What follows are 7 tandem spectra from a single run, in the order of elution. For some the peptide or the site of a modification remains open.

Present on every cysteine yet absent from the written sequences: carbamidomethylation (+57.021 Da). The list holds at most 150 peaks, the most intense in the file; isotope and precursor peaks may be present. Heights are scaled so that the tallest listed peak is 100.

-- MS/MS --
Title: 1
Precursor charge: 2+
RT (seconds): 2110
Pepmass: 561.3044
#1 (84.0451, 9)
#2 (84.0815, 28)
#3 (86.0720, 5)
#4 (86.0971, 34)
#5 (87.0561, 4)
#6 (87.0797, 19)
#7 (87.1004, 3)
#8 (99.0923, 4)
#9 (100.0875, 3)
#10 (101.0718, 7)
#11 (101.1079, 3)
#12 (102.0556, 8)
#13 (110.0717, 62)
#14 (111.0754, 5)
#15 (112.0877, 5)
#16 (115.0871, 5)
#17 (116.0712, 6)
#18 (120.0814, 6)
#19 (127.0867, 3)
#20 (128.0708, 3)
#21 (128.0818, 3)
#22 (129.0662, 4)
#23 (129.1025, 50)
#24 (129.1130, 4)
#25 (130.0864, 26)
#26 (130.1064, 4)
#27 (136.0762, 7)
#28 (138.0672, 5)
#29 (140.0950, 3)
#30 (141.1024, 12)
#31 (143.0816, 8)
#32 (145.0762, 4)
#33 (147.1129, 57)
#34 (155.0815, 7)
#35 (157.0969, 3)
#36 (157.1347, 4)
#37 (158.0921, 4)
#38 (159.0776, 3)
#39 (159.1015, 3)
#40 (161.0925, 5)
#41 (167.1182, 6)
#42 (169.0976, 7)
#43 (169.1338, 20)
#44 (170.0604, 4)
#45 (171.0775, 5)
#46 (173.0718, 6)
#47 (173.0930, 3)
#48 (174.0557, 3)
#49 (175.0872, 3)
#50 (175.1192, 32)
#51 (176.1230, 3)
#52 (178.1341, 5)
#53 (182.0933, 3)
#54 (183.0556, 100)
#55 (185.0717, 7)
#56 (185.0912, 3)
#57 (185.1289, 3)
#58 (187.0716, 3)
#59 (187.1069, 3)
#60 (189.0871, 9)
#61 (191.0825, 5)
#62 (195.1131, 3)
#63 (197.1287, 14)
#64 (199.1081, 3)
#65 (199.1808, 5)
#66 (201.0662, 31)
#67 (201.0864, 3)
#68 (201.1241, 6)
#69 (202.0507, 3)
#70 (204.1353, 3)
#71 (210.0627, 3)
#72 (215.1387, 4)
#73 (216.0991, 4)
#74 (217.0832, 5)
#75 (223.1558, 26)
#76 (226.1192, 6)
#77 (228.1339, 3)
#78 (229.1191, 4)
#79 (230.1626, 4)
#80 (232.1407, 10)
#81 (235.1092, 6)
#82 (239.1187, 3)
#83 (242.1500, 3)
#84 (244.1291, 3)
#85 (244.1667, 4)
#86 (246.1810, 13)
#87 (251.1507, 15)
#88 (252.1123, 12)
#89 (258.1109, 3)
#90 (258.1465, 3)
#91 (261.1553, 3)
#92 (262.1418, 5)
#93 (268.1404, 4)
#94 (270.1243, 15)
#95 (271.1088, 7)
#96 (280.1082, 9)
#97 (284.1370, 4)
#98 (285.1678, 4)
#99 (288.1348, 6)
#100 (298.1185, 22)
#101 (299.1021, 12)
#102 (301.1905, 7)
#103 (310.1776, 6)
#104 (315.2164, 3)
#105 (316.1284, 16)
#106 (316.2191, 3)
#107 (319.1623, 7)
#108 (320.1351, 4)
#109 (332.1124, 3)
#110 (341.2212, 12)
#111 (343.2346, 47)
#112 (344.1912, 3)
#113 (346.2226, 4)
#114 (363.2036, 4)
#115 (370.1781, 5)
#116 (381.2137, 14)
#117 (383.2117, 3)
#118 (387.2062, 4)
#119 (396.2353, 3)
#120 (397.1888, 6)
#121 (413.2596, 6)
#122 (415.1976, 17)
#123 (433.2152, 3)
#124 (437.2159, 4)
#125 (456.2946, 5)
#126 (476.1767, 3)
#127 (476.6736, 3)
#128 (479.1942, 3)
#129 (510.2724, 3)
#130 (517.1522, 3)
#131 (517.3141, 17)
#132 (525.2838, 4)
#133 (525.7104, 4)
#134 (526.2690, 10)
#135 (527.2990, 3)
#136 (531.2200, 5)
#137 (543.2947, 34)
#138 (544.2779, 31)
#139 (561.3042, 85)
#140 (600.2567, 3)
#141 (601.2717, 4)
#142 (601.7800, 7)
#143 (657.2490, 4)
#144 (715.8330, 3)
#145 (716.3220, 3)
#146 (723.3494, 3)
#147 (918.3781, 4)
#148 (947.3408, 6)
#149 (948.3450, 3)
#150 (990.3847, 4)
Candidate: no peptide assigned

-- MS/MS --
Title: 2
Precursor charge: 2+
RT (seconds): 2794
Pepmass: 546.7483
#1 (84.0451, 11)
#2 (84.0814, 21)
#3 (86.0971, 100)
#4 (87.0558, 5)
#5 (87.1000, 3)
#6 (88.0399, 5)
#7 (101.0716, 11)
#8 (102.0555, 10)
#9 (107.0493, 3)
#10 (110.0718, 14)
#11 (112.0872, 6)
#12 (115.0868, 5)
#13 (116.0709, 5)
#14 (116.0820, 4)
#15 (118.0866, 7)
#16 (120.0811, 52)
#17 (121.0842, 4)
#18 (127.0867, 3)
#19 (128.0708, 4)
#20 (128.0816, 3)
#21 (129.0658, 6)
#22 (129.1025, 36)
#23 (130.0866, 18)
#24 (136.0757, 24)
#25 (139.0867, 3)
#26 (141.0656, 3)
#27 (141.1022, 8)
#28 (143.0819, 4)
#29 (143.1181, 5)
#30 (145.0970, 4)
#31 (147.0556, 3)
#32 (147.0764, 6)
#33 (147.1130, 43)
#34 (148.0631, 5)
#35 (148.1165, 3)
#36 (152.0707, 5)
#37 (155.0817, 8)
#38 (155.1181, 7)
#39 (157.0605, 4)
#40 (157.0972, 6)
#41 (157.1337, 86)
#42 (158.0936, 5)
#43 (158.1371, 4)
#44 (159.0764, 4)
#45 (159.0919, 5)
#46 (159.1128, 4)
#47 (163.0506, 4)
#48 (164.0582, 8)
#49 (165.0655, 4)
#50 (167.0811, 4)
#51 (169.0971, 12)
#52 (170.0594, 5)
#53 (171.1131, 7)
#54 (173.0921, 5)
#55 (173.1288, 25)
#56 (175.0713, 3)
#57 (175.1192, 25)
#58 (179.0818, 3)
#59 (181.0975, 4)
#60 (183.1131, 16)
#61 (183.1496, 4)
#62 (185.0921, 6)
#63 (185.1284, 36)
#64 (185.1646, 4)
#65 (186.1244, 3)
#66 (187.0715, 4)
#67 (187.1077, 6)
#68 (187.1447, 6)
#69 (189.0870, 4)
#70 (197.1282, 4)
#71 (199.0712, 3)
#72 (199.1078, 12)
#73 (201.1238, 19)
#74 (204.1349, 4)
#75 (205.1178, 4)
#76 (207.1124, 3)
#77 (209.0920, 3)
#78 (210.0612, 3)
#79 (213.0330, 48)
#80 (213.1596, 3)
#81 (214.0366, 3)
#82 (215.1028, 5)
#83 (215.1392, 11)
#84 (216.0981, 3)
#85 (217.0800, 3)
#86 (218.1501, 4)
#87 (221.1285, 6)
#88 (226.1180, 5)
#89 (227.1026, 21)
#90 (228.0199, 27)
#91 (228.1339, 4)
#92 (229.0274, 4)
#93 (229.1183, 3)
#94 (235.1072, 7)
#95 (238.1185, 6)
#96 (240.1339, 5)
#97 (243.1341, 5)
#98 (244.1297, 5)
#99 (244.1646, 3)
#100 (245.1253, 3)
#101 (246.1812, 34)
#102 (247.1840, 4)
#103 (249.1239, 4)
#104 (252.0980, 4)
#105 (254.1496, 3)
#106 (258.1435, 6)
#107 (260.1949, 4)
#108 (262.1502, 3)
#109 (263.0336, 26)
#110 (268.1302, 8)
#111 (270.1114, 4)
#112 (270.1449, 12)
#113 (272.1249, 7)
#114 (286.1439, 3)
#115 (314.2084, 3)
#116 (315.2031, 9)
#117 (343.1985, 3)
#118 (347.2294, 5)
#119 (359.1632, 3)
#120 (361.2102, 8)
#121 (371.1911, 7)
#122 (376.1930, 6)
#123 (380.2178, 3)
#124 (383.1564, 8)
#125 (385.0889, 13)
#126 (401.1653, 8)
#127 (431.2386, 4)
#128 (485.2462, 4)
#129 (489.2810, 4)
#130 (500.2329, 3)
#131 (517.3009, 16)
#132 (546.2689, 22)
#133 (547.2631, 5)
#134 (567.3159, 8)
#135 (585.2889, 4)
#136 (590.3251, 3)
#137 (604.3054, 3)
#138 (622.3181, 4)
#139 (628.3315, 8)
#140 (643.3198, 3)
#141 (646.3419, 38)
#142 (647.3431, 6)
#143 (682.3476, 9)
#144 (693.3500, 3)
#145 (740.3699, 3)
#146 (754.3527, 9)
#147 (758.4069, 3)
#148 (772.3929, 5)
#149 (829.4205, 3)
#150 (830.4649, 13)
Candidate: unassigned

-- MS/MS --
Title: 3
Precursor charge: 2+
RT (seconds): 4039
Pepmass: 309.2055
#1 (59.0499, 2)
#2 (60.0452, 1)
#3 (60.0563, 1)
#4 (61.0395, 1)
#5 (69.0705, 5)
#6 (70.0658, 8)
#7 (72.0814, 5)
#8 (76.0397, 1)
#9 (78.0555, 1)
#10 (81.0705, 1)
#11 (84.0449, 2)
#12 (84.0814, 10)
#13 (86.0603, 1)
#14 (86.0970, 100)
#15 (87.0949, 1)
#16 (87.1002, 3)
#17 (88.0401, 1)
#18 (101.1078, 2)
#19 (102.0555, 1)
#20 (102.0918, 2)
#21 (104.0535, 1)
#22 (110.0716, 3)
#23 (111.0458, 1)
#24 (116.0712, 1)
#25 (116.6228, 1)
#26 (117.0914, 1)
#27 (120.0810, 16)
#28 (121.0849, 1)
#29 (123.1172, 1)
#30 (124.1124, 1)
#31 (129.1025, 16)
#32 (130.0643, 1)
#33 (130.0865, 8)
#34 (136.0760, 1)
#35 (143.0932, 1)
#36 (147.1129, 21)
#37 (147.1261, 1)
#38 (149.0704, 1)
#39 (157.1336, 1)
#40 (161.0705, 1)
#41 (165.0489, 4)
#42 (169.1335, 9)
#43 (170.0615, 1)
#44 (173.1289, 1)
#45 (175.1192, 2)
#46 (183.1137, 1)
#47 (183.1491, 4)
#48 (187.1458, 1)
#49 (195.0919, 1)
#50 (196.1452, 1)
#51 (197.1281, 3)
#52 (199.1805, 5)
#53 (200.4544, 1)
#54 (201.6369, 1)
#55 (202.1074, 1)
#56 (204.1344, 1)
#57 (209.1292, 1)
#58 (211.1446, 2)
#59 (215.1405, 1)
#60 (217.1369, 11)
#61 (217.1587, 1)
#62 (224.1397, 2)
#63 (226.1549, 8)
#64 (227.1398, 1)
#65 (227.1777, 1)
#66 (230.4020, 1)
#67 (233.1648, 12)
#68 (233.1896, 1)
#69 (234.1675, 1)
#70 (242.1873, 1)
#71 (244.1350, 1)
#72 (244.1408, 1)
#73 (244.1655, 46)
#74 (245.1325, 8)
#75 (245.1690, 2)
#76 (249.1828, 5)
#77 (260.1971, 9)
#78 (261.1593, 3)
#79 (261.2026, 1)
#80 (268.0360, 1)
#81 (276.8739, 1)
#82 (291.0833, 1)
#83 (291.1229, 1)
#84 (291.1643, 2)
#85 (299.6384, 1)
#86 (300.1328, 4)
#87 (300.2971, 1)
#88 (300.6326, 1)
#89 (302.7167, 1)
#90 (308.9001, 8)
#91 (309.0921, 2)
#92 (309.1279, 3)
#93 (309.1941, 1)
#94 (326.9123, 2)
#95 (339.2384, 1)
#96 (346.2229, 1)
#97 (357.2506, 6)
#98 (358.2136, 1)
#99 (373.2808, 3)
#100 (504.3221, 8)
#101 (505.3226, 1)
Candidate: none found

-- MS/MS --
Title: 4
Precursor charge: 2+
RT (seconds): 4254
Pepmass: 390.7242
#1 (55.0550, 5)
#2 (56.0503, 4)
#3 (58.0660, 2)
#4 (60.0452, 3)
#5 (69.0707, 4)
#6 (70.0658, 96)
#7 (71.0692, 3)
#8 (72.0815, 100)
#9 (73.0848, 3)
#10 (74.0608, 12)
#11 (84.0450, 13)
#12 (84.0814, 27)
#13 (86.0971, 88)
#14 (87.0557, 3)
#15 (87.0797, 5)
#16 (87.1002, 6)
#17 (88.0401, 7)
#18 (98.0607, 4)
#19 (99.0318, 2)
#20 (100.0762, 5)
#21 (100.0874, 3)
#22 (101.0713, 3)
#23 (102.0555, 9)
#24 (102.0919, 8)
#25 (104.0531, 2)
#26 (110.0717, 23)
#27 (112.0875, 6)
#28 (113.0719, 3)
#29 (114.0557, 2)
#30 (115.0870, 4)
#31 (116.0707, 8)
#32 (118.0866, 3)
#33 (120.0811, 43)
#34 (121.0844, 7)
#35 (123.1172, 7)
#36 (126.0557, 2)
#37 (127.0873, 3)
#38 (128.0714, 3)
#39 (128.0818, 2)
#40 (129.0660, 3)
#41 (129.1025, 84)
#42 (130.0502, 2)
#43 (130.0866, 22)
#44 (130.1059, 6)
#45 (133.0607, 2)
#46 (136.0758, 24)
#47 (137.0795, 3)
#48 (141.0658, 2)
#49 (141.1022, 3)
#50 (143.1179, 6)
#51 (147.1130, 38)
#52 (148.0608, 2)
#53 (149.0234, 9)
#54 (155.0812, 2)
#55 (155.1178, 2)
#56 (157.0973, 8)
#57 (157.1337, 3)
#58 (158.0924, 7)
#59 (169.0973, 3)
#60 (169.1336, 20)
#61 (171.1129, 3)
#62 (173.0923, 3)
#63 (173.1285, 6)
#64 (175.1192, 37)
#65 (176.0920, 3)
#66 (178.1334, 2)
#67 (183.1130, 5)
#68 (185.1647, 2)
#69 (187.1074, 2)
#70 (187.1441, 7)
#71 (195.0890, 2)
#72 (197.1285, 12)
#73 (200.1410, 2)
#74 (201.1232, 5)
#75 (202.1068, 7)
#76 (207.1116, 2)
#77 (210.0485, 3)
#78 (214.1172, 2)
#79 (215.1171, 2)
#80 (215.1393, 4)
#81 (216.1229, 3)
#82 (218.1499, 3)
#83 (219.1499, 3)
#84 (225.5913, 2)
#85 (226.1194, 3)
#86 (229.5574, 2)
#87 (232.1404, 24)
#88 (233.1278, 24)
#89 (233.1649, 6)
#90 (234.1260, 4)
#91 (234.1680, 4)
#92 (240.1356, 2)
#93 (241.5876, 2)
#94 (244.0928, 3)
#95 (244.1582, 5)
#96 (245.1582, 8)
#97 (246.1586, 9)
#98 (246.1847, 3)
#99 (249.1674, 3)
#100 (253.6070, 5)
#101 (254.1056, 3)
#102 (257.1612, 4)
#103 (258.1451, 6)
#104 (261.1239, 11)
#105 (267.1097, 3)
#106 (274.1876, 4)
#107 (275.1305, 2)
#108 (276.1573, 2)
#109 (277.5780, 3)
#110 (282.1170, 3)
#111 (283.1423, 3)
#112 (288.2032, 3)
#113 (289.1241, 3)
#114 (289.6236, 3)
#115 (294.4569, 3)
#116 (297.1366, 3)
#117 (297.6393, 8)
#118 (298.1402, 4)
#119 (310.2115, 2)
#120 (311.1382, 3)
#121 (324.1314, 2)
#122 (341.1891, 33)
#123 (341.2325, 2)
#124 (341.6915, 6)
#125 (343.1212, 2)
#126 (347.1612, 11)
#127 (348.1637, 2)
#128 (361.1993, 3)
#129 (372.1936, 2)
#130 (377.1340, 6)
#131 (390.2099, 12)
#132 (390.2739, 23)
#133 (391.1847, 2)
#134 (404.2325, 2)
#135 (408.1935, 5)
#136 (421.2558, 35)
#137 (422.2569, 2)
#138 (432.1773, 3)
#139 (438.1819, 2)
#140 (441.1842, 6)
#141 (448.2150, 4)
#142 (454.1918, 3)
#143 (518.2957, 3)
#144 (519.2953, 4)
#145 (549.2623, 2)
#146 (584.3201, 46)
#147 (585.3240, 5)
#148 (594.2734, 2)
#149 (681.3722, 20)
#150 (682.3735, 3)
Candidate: unassigned

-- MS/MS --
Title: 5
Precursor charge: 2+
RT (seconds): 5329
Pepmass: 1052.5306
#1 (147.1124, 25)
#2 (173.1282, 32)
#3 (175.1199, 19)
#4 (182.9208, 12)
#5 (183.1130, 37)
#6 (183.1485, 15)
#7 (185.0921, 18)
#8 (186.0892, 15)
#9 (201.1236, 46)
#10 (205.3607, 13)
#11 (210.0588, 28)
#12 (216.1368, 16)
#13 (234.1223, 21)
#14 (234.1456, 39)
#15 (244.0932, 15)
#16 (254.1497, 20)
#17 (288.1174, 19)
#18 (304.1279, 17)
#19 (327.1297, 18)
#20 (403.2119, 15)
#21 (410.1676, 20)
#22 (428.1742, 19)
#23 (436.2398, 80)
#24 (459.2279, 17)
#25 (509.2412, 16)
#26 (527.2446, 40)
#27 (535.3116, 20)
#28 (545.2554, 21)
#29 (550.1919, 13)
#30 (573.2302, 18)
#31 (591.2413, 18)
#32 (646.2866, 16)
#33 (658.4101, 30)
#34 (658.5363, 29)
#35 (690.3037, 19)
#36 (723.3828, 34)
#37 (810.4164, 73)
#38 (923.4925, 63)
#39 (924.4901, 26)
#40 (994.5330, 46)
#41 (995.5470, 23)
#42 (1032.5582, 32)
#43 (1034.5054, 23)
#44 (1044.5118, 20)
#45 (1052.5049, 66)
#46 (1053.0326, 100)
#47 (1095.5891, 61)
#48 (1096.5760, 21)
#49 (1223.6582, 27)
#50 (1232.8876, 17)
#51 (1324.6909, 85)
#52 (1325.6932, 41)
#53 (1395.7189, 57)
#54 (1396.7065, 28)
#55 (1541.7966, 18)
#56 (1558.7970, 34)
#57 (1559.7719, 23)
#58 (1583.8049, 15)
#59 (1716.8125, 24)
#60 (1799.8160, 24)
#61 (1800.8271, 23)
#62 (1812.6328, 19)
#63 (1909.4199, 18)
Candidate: no peptide assigned
Several fragments fit a peptide of similar m/z: VTADGTYATQTALSSTVTTSK (2+), giving 147.1124 = y1+ | 201.1236 = b2+ | 234.1456 = y2+ | 436.2398 = y4+ | 535.3116 = y5+ | 545.2554 = b6+ | 810.4164 = y8+ | 1095.5891 = y11+ | 1324.6909 = y13+ | 1558.7970 = y15+

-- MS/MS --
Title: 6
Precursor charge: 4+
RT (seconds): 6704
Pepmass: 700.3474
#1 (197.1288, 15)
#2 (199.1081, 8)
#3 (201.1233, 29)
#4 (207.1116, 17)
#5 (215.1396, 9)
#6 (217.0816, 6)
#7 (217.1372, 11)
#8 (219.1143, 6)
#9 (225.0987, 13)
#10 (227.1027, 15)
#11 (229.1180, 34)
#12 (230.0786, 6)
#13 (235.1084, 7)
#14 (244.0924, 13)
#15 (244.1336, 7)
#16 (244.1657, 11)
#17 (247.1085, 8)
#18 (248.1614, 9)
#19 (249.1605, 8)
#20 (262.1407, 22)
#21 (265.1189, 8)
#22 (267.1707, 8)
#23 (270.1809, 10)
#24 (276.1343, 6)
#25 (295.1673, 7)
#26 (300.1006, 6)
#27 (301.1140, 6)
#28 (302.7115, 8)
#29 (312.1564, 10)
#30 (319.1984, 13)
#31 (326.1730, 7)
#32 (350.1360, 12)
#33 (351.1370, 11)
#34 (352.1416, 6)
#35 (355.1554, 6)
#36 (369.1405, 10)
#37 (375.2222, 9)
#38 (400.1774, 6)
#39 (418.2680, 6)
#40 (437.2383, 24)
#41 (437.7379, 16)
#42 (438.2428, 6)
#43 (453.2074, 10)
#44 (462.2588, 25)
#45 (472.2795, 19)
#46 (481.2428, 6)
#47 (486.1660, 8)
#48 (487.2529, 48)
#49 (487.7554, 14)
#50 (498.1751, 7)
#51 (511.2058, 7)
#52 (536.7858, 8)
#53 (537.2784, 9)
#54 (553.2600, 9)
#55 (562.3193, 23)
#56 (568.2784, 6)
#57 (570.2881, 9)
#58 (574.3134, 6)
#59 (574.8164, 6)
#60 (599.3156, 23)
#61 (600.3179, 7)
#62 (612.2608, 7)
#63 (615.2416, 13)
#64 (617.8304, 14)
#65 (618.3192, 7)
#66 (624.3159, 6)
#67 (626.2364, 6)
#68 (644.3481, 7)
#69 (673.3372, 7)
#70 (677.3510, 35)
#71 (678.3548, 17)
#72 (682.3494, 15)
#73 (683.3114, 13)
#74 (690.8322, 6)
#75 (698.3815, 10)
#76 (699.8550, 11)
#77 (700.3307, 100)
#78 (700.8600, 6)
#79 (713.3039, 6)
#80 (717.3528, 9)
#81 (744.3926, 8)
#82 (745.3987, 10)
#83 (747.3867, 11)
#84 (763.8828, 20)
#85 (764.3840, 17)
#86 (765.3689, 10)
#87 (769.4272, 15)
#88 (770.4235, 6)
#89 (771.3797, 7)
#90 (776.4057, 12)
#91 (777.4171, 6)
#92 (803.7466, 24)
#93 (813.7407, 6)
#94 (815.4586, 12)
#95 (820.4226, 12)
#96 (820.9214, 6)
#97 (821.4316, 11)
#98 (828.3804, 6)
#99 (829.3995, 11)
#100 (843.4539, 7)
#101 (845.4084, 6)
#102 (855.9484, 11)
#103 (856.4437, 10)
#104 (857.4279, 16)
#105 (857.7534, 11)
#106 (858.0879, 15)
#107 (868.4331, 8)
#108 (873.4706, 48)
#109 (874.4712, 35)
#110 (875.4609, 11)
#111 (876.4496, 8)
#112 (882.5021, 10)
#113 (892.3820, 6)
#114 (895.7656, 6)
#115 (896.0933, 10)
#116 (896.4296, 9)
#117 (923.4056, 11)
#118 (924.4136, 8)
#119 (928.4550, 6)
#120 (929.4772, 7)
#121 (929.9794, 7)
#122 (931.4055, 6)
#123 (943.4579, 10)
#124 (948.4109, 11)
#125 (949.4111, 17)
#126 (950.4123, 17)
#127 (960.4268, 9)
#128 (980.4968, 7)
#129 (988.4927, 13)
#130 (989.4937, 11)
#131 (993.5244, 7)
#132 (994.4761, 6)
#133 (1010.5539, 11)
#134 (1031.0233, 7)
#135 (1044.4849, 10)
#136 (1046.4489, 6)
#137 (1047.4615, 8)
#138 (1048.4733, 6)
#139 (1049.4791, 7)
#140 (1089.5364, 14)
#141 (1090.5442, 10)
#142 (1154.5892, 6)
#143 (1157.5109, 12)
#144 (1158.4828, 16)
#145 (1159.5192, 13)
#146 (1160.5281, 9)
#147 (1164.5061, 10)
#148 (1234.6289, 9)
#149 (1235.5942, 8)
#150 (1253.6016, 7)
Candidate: LDMGGHQTTFALYESHQIAVHSIDK
Estimated confidence: 99%
Other contenders: none
Modified residues: none; Chemical formula: C123H188N34O39S
Peak labels: 229.1180 = b2+ | 201.1233 = a2+ | 462.2588 = y4+ | 599.3156 = y5+ | 262.1407 = y2+ | 763.8828 = y13++ | 764.3840 = y13++ iso1 | 857.4279 = y23+++ | 769.4272 = y7+ | 682.3494 = y12++ | 617.8304 = y11++ | 1159.5192 = b11+ | 820.4226 = y14++ | 855.9484 = y15++ | 1010.5539 = y9+ | 923.4056 = b9-H2O+ | 882.5021 = y8+ | 453.2074 = internal HSID | 896.0933 = y24+++ iso1 | 856.4437 = y15++ iso1 | 698.3815 = y6+ | 896.4296 = y24+++ iso2 | 375.2222 = y3+ | 1160.5281 = b11+ iso1 | 924.4136 = b9-H2O+ iso1 | 600.3179 = y5+ iso1 | 673.3372 = y12-H2O++ | 993.5244 = y9-NH3+ | 929.4772 = y16++ | 244.1336 = y2-H2O+ | 929.9794 = y16++ iso1 | 813.7407 = y22+++ | 820.9214 = y14++ iso1 | 770.4235 = y7+ iso1 | 574.3134 = y10++ | 574.8164 = y10++ iso1 | 895.7656 = y24+++

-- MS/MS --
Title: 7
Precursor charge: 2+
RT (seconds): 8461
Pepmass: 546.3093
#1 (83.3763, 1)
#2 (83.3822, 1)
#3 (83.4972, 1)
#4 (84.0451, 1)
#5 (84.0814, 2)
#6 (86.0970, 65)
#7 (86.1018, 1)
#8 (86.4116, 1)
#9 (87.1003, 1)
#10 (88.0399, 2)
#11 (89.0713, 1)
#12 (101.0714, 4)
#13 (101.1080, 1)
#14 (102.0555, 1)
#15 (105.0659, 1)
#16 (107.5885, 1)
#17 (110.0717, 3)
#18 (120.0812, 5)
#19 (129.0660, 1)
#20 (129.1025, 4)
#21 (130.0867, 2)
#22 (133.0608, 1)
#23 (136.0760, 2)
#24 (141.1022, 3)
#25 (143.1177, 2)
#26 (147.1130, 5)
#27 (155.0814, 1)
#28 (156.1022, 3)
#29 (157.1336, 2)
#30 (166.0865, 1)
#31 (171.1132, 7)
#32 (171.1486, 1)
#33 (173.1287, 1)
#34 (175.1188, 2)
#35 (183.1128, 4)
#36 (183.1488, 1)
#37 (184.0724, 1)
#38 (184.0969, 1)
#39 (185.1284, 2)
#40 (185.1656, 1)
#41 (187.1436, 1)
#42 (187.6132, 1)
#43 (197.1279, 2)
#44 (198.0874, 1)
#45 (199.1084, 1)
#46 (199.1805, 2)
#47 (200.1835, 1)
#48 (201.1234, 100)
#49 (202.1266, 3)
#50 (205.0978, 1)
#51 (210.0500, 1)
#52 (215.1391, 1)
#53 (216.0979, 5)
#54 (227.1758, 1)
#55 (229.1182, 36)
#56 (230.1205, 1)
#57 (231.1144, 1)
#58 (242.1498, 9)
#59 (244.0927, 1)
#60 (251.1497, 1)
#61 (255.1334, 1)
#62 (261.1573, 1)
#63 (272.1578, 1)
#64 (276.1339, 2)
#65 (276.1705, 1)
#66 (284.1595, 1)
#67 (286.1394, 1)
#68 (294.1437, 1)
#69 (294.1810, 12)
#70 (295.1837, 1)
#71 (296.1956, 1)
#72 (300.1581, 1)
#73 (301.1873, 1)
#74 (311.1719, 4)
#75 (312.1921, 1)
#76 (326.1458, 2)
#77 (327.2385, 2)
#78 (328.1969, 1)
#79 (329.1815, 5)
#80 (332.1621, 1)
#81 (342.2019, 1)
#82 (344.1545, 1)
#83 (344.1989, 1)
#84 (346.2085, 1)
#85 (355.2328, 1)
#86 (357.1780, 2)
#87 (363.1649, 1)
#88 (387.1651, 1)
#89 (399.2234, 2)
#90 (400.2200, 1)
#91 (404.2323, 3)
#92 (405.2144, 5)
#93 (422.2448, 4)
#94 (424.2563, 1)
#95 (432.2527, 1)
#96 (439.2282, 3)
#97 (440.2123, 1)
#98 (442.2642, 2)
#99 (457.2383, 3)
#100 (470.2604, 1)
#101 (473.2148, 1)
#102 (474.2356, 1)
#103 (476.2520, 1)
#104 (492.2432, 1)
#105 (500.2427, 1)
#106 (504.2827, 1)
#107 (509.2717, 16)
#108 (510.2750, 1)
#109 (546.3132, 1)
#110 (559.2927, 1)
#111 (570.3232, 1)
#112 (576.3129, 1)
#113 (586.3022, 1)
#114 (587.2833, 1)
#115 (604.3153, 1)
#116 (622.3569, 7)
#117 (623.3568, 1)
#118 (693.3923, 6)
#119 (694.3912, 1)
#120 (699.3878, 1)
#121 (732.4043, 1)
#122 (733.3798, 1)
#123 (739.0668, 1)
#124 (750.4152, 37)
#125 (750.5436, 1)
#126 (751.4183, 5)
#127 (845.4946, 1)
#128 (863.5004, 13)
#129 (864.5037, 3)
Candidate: DIIGALSQFK
Estimated confidence: 99%
Other contenders: none
Modified residues: none; Chemical formula: C50H82N12O15
Peak labels: 201.1234 = a2+ | 86.0970 = immonium L/I | 750.4152 = y7+ | 229.1182 = b2+ | 509.2717 = y4+ | 863.5004 = y8+ | 294.1810 = y2+ | 242.1498 = internal IGA | 171.1132 = internal IG | 622.3569 = y5+ | 693.3923 = y6+ | 216.0979 = internal SQ | 120.0812 = immonium F | 405.2144 = y3-NH3+ | 751.4183 = y7+ iso1 | 329.1815 = internal LSQ | 147.1130 = y1+ | 129.1025 = y1-H2O+ | 311.1719 = internal LSQ-H2O | 101.0714 = immonium Q | 202.1266 = a2+ iso1 | 404.2323 = y3-H2O+ | 864.5037 = y8+ iso1 | 199.1805 = internal II-CO | 130.0867 = y1-NH3+ | 185.1284 = internal AL | 84.0814 = immonium K-NH3 | 143.1177 = internal IG-CO | 157.1336 = internal AL-CO | 276.1339 = internal QF | 88.0399 = a1+ | 442.2642 = a5+ | 399.2234 = b4+ | 470.2604 = b5+ | 276.1705 = y2-H2O+ | 84.0451 = immonium Q-NH3 | 342.2019 = b3+ | 363.1649 = internal SQF | 87.1003 = immonium L/I iso1 | 732.4043 = y7-H2O+ | 510.2750 = y4+ iso1 | 492.2432 = y4-NH3+ | 355.2328 = internal IIGA | 227.1758 = internal II | 198.0874 = internal SQ-H2O | 230.1205 = b2+ iso1 | 400.2200 = internal ALSQ | 432.2527 = y8++ | 476.2520 = internal LSQF | 623.3568 = y5+ iso1 | 272.1578 = internal ALS | 295.1837 = y2+ iso1 | 129.0660 = internal GA | 694.3912 = y6+ iso1 | 200.1835 = internal II-CO iso1 | 845.4946 = y8-H2O+ | 101.1080 = immonium K

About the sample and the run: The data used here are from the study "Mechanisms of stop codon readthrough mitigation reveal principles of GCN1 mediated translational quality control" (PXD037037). Organisms in this study: Caenorhabditis elegans and Homo sapiens. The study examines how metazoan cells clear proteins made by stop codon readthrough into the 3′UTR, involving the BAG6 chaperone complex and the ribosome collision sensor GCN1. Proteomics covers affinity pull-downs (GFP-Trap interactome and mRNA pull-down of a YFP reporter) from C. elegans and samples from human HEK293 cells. The peptides come from proteins digested with trypsin. Mass spectrometer: Q Exactive HF. Fragmentation method: HCD.